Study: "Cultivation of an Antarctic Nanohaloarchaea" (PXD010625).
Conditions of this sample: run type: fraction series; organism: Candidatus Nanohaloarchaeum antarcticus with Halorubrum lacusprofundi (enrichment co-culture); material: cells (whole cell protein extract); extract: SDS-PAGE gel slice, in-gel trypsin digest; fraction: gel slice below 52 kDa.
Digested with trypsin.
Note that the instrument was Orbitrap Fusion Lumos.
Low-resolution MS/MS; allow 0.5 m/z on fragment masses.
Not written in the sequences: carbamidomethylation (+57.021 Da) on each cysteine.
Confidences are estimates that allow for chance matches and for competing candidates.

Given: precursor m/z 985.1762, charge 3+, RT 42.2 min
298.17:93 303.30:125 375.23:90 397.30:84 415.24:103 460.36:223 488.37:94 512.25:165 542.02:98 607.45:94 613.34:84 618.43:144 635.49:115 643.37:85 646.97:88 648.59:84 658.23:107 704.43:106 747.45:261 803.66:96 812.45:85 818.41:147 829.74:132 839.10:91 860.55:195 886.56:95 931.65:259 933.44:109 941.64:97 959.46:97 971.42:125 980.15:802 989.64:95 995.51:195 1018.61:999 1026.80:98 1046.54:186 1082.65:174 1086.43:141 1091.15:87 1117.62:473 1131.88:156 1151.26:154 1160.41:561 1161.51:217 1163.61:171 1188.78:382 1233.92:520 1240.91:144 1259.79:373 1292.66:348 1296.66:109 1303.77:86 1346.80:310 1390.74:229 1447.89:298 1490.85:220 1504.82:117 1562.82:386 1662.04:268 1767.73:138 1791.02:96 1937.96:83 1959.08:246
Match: FGLGLFGSSEPAEVDTSAAVSAIETTIRK
ID confidence: very high, 99%
Other candidates: nothing close
Modified residues: none
Elemental formula: C130H209N33O45
Calculated mass: 2952.5080 Da
Order taken from the database: F1-G4, S8-E10, P11-A12, S21-A22, T25-I27, R28-K29
Peak assignments:
- y9, 1018.61
- y19^2, 980.15
- y23^2, 1160.41
- y24^2, 1233.92
- y10, 1117.62
- y15, 1562.82
- y11, 1188.78
- y12, 1259.79
- b13, 1292.66
- y13, 1346.80
- y14, 1447.89
- y16, 1662.04
- y6, 747.45
- y8 or y18^2, 931.65
- y19, 1959.08
- a5, 460.36
- y7, 860.55
- b10, 995.51
- b12, 1163.61
- y22^2, 1131.88
- y23-H2O^2, 1151.26
- y5, 618.43
- y2, 303.30
- b6, 635.49
- b20-H2O^2, 959.46
- y17, 1791.02
- b5, 488.37
- b17-H2O^2, 839.10
- b4, 375.23
- b13^2, 646.97